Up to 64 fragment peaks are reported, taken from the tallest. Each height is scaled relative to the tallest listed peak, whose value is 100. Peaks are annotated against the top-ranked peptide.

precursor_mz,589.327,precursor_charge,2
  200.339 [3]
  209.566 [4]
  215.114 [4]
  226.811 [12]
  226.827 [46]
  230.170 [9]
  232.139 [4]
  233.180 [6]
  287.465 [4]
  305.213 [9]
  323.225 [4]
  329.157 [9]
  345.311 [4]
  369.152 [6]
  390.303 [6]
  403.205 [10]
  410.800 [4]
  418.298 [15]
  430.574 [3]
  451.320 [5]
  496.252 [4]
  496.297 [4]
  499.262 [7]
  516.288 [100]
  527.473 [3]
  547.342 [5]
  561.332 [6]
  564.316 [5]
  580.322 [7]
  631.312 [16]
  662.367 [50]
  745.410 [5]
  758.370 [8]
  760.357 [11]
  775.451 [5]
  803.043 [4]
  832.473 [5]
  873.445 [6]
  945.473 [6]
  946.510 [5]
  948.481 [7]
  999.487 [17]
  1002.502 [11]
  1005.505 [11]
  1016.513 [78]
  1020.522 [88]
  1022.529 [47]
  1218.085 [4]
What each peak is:
215.114  y2-NH3
232.139  y2
305.213  intact tag
329.157  y3-NH3
390.303  a1
403.205  y4
418.298  b1
499.262  y5-NH3
516.288  y5
547.342  b2
580.322  p-H2O++
631.312  y6
662.367  b3
760.357  y7
775.451  b4
832.473  b5
946.510  b6
Possible peptides:
1. [TMTpro]-IEDLGNGR (99%)
Formula: C43[13C]7H85N13[15N]2O17
Cleavages seen: 6 of 7
Residues whose order the peaks leave open: G7-R8

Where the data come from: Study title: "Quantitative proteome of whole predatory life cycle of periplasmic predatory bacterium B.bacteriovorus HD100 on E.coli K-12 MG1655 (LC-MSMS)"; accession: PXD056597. The sample derives from Bdellovibrio bacteriovorus HD100. Sample conditions: strain: HD100 and K-12 MG1655; material: cell pellet; genotype: wild type; medium: Ca/HEPES buffer. Digest: trypsin. The mass spectrometer was Orbitrap Fusion Lumos.